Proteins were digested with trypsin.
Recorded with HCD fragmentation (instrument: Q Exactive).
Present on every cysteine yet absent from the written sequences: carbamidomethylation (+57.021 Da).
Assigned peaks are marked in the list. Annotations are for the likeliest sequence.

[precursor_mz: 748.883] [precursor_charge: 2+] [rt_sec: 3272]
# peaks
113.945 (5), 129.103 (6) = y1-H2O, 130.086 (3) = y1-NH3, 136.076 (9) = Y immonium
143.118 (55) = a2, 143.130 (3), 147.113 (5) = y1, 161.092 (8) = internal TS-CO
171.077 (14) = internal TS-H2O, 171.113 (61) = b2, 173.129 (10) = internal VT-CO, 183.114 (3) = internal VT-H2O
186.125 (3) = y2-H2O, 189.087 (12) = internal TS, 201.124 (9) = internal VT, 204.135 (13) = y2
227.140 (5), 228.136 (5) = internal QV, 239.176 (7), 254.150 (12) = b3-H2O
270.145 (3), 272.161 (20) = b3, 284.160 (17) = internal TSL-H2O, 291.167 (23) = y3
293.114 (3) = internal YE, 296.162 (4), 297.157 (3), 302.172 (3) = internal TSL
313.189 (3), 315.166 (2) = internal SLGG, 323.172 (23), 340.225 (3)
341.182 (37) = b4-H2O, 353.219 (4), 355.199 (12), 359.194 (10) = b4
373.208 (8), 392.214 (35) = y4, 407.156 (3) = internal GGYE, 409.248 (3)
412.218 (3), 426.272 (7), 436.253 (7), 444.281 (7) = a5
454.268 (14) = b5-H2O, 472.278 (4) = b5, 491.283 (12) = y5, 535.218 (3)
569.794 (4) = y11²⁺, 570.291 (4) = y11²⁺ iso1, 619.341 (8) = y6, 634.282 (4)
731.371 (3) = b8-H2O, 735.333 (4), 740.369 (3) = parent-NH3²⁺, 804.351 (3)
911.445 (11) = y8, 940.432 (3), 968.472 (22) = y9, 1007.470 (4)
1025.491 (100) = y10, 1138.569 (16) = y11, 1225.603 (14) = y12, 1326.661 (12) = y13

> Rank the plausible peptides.
AVTSLGGYEQVTSGK
Confidence: 0.99